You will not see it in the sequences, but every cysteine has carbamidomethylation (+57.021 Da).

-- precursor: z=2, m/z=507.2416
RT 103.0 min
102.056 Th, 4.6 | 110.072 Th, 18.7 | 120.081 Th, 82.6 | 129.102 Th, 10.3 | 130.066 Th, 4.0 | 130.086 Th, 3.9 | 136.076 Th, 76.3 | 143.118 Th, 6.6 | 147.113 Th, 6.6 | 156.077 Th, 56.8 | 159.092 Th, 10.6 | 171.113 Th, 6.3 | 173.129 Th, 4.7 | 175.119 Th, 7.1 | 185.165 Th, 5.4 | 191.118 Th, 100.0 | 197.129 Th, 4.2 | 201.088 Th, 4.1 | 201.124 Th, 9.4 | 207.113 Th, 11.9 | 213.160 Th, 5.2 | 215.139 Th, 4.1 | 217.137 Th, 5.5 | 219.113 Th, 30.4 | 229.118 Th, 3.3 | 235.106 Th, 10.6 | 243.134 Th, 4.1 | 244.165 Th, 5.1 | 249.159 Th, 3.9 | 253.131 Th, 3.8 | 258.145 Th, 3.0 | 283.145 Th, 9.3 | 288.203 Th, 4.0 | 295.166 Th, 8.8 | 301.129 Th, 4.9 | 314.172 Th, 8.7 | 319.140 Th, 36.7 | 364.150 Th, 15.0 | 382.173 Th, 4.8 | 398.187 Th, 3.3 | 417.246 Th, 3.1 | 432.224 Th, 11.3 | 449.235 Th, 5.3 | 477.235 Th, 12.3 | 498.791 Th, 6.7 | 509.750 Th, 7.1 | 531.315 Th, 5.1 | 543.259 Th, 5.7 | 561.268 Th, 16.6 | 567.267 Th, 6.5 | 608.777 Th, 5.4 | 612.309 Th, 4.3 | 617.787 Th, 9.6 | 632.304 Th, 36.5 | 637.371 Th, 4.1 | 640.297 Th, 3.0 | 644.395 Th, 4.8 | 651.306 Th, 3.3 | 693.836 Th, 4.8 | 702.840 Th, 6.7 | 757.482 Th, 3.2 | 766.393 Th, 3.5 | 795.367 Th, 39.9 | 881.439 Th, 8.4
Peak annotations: [(156.077, "y1+"), (319.140, "y2+"), (432.224, "y3+"), (561.268, "y4+"), (632.304, "y5+"), (795.367, "y6+"), (398.187, "y6++"), (219.113, "b2+"), (382.173, "b3+"), (301.129, "y2-H2O+"), (543.259, "y4-H2O+"), (191.118, "a2+"), (201.088, "int. AE"), (207.113, "int. YA-CO"), (215.139, "int. EL-CO"), (235.106, "int. YA"), (243.134, "int. EL"), (314.172, "int. AEL"), (364.150, "int. YAE"), (477.235, "int. YAEL"), (102.056, "imm. E"), (110.072, "imm. H"), (120.081, "imm. F"), (136.076, "imm. Y")]
Best match: AFYAELYH (0.99)
Modified residues: none; Theoretical neutral mass: 1012.4654 Da; Protein: Proteasome activator complex subunit 2 (PSME2, Q9UL46); Taxon: Homo sapiens; Neutral mass: 1012.469 Da; Residues the ladder does not order: A1-F2

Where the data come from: The sample material stems from Homo sapiens. Sample conditions: material: prostate tissue, FFPE radical prostatectomy; extract: whole cell protein extract, FASP digest; method: super-SILAC spike-in, SAX fractionation, Q Exactive. The fragmentation method was HCD.